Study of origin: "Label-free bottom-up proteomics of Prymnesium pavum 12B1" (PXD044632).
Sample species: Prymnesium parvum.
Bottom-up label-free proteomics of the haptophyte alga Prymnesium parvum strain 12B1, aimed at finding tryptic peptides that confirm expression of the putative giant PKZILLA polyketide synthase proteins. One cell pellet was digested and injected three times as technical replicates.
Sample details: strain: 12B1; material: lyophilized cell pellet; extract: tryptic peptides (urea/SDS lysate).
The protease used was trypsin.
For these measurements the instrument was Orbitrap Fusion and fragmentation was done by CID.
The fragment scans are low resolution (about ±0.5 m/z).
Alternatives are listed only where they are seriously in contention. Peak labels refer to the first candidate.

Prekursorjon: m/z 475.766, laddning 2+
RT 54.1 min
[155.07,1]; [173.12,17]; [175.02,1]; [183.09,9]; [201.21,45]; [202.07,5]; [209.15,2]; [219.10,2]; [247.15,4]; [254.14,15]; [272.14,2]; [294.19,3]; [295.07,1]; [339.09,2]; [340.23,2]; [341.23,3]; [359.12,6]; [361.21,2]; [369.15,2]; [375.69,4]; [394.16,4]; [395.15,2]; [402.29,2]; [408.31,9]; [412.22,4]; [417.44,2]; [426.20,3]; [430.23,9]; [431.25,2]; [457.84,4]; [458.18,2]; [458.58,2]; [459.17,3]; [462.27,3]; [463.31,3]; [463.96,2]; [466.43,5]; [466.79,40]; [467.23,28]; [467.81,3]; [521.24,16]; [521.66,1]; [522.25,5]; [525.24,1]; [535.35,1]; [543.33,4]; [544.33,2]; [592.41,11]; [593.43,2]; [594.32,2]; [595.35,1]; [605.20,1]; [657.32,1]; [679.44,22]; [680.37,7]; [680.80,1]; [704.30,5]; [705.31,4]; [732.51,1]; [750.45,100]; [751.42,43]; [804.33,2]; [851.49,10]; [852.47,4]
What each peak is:
294.19: y2+ +FK
408.31: y3+ +N
521.24: y4+ +L
592.41: y5+ +A
679.44: y6+ +S
750.45: y7+ +A
851.49: y8+ +T
201.21: b2+ +VT
272.14: b3+ +A
359.12: b4+ +S
430.23: b5+ +A
543.33: b6+ +L
183.09: b2-H2O+
254.14: b3-H2O+
341.23: b4-H2O+
412.22: b5-H2O+
173.12: a2+
466.79: precursor-H2O++
431.25: b5+ M+1
544.33: b6+ M+1
593.43: y5+ M+1
680.37: y6+ M+1
751.42: y7+ M+1
852.47: y8+ M+1
First choice: VTASALNFK (confidence 0.99)
Modifications: none; Chemical formula: C43H71N11O13; Explained intensity: 76%; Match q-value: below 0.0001; Protein: Pyruvate carboxylase (AB1Y20_000691, A0AB34K658); Protein positions: 446-454; Species: Prymnesium parvum